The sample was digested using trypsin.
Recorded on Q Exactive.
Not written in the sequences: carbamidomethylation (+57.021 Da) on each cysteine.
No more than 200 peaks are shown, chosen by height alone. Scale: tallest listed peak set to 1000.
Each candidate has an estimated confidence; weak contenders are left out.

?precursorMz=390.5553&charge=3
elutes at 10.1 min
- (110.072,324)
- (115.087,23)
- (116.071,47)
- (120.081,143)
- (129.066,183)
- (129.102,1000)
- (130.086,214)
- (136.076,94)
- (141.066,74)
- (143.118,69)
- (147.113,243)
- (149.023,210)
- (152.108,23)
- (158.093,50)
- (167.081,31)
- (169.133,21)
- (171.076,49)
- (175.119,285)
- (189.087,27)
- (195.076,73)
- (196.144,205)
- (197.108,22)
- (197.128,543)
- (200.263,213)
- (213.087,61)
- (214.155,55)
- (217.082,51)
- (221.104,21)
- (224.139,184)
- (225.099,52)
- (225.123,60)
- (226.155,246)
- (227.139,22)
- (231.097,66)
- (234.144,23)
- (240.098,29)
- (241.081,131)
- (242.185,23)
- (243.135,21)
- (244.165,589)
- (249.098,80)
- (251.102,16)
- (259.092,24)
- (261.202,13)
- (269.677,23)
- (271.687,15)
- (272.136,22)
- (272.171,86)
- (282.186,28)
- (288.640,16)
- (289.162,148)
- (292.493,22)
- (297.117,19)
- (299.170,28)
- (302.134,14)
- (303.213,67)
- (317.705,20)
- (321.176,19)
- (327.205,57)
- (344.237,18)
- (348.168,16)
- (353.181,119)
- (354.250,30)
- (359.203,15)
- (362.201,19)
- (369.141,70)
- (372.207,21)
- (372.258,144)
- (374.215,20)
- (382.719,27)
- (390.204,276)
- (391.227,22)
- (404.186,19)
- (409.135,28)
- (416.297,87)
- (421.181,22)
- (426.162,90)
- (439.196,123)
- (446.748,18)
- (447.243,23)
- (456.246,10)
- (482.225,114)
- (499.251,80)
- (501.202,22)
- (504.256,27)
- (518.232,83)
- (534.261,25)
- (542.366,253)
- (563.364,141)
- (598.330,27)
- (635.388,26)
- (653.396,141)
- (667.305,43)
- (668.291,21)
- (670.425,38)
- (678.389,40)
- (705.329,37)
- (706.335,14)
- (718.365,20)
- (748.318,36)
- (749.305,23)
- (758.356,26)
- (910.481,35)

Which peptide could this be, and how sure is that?
QLEEQGLKPK
Probability correct: 99%

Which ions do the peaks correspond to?
129.10 y1-H2O, 130.09 y1-NH3, 147.11 y1, 214.16 a2, 224.14 b2-H2O, 225.12 b2-NH3, 226.16 y2-H2O, 227.14 y2-NH3, 244.17 y2, 271.69 y5^2, 299.17 internal-QGL, 327.21 y6-NH3^2, 353.18 b3-H2O, 354.25 y3-H2O, 372.26 y3, 456.25 y8-NH3^2, 482.23 b4-H2O, 542.37 y5, 653.40 y6-NH3, 667.31 b6-H2O, 668.29 b6-NH3, 670.43 y6

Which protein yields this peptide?
carbonyl reductase (NADPH) (LOC551072, A0A7M7GWA9), residues 46 to 55.